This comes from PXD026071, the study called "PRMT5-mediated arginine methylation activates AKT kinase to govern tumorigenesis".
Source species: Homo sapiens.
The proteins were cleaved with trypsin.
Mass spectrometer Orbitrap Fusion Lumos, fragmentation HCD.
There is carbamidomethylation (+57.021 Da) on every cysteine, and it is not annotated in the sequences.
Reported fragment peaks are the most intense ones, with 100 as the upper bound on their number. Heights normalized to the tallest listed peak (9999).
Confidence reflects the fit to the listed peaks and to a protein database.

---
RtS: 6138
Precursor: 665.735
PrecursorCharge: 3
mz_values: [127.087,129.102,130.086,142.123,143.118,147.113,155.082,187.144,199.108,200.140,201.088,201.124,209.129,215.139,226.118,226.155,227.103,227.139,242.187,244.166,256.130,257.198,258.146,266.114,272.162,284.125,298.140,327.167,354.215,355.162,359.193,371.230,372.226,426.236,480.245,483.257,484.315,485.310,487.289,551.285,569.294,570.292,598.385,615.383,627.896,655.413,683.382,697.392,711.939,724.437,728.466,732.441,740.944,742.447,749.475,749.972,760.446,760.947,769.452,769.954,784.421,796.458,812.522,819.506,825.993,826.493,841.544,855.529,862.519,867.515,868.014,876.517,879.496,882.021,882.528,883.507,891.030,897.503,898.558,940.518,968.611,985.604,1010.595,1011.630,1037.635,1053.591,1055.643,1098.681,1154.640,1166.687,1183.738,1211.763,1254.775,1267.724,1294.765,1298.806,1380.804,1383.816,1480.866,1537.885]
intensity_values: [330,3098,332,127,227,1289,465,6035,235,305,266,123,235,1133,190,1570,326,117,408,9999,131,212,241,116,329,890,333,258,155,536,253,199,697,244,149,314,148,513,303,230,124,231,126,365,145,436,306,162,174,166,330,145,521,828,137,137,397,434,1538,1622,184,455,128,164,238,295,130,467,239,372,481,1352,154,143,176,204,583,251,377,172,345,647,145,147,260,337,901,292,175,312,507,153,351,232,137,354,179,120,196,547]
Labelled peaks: 147.113 y1; 244.166 y2; 359.193 y3; 487.289 y4; 615.383 y5; 728.466 y6; 841.544 y7; 985.604 y9; 1098.681 y10; 1211.763 y11; 1298.806 y12; 749.475 y14++; 862.519 y16++; 891.030 y17++; 215.139 b2; 272.162 b3; 569.294 b6; 697.392 b7; 784.421 b8; 897.503 b9; 1010.595 b10; 1154.640 b12; 1267.724 b13; 1380.804 b14; 876.517 b17++; 129.102 y1-H2O; 130.086 y1-NH3; 226.155 y2-H2O; 227.139 y2-NH3; 882.021 y17-H2O++; 882.528 y17-NH3++; 480.245 b5-H2O; 551.285 b6-H2O; 879.496 b9-H2O; 867.515 b17-H2O++; 868.014 b17-NH3++; 187.144 a2; 127.087 GP-CO internal; 155.082 GP internal; 199.108 PE-CO internal; 200.140 AK internal; 201.088 EA internal; 201.124 SL internal; 227.103 PE internal; 242.187 LK internal; 257.198 KK internal; 258.146 LSG internal; 266.114 GPE-H2O internal; 284.125 GPE internal; 298.140 PEA internal; 355.162 GPEA internal; 371.230 LLSG internal; 372.226 KKD internal; 426.236 PEAK internal; 485.310 LKKD internal; 749.972 y14++ isotope
Rank 1: TLGPEAKSLLSGLLKKDPK (prob. 99%)
Monoisotopic mass: 1994.1776 Da; Backbone bonds with an ion: 15 of 18; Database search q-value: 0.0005; Protein: RAC-alpha serine/threonine-protein kinase (AKT1, P31749); Taxon: Homo sapiens; Measured neutral mass: 1994.183 Da; Stretches of unproven order: T1-L2, P4-E5, S11-G12